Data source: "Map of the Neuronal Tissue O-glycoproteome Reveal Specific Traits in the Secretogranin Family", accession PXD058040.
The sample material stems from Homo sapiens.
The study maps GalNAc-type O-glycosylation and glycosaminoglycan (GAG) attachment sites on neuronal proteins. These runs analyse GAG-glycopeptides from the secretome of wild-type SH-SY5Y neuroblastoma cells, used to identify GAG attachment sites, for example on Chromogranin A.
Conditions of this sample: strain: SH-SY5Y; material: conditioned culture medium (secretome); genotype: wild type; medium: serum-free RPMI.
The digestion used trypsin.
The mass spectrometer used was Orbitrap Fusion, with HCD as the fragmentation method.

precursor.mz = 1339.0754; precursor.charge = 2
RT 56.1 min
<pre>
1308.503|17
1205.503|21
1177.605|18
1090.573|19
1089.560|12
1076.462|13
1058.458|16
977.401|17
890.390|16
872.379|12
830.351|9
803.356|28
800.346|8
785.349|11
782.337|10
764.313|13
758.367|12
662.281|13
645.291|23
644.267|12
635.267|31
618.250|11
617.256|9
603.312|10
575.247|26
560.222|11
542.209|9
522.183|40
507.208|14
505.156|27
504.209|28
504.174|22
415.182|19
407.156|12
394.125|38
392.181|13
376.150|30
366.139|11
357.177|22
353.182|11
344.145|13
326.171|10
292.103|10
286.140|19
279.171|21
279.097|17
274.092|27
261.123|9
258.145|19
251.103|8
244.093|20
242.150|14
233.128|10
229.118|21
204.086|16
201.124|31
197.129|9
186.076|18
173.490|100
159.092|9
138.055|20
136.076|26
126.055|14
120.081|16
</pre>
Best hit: DLPYDQASWESEDVEIQDYDLF
Confidence: strong
PTMs: none; Molecular formula: C120H165N25O45; Mass error: -1.1 ppm; Explained intensity: 44%; Species: Homo sapiens; Observed mass: 2676.136 Da; Peptide ends: one end was not made by the enzyme
Explained peaks: 279.17 y2 +LF, 800.35 y6, 229.12 b2 +DL, 326.17 b3 +P, 803.36 b7, 890.39 b8 +S, 1076.46 b9 +W, 1205.50 b10 +E, 782.34 y6-H2O, 785.35 b7-H2O, 872.38 b8-H2O, 1058.46 b9-H2O, 201.12 a2, 344.15 int EDV, 357.18 int IQD, 376.15 int PYD, 392.18 int YDL, 394.13 int DYD, 407.16 int YDQ, 504.21 int PYDQ, 507.21 int DYDL, 522.18 int QDYD, 575.25 int PYDQA, 662.28 int PYDQAS, 120.08 Imm-F, 136.08 Imm-Y, 159.09 Imm-W